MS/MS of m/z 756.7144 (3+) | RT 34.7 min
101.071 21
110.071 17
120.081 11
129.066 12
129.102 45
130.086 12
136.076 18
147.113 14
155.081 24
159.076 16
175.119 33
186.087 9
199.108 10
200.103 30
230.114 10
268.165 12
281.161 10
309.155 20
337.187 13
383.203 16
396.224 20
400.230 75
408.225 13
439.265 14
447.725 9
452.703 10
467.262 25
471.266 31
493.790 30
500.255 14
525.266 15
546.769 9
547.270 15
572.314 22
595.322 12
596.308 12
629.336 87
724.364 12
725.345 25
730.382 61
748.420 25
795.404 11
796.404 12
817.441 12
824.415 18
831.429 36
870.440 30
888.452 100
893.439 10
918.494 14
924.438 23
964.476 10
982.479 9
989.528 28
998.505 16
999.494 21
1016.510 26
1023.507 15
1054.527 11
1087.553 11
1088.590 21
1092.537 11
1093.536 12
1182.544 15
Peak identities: y10 = 888.452, y7 = 629.336, y4 = 400.230, y8 = 730.382, y9 = 831.429, y1 = 175.119, y5 = 471.266, b3 = 200.103, y10-H2O = 870.440, y11 = 1016.510, b6 = 467.262, PG internal = 155.081, b10 = 924.438, y6 = 572.314, a2 = 101.071, y11-NH3 = 999.494, PGIQ internal = 396.224, y4-NH3 = 383.203, y11-H2O = 998.505, SA internal = 159.076, b11 = 1023.507, PGIQE internal = 525.266, a6 = 439.265, PGI internal = 268.165, b2 = 129.066, b8 = 724.364, b7 = 595.322, b12-H2O isotope = 1093.536, b9 = 795.404, b12-H2O = 1092.537, y12 = 1087.553, SAA internal = 230.114, QG internal = 186.087
Matches:
1. AGAPGIQEAEVSAAQGTTGTAPGAR: 0.99
Theoretical neutral mass: 2267.1142 Da
Mass error: +3.2 ppm
Bonds covered: 18 of 24
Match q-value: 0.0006
Protein: Coiled-coil domain-containing protein 8 (CCDC8, Q9H0W5)
Precursor neutral mass: 2267.121 Da

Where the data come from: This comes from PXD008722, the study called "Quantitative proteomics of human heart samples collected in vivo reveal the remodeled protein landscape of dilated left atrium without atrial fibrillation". The biological source of the sample is Homo sapiens. The sample: material: right atrium biopsy; clinical group: mitral valve regurgitation; fraction: 10. Proteolytic enzyme: trypsin. The measurements used Q Exactive as the mass spectrometer and HCD for fragmentation.